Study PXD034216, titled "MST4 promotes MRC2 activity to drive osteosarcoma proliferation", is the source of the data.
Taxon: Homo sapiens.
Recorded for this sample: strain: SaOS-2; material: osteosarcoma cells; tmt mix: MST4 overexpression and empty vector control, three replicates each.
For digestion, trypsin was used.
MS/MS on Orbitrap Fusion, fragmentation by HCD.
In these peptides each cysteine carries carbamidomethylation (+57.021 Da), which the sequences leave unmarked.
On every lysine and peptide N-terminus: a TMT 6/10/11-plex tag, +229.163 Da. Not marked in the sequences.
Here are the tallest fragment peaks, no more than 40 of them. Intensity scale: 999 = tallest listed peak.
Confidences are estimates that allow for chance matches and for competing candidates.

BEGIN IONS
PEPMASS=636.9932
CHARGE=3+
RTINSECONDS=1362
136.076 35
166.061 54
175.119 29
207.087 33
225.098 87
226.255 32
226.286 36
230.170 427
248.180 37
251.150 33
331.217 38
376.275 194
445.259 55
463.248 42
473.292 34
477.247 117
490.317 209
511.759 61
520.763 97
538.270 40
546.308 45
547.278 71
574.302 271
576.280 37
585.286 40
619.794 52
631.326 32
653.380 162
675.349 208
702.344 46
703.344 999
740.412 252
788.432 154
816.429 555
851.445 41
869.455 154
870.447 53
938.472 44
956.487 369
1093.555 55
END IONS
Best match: TNEEIHSESYNK
Assignment confidence: 0.99
Next best: none found
Modified residues: only the fixed ones
Monoisotopic mass: 1907.9631 Da
Precursor mass error: -2.8 ppm
Bond coverage: 11 of 11
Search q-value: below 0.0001
Species: Homo sapiens
Residues whose order the peaks leave open: none
Fragment assignments: b4+ at 703.34, b5+ at 816.43, tag ion at 230.17, y6+ at 956.49, b3+ at 574.30, y4+ at 740.41, y2+ at 490.32, a4+ at 675.35, y1+ at 376.28, y3+ at 653.38, y5+ at 869.46, a5+ at 788.43, b6++ at 477.25, b7++ at 520.76, int(HS) at 225.10, y7++ at 547.28, b7-H2O++ at 511.76, b2+ at 445.26, y7+ at 1093.56, b9-H2O++ at 619.79, a3+ at 546.31, y6-H2O+ at 938.47, y5-H2O+ at 851.45, y7-H2O++ at 538.27, b8++ at 585.29, b1+ at 331.22, b8-H2O++ at 576.28, imm(Y) at 136.08, y2-NH3+ at 473.29, int(HS-H2O) at 207.09, int(IH) at 251.15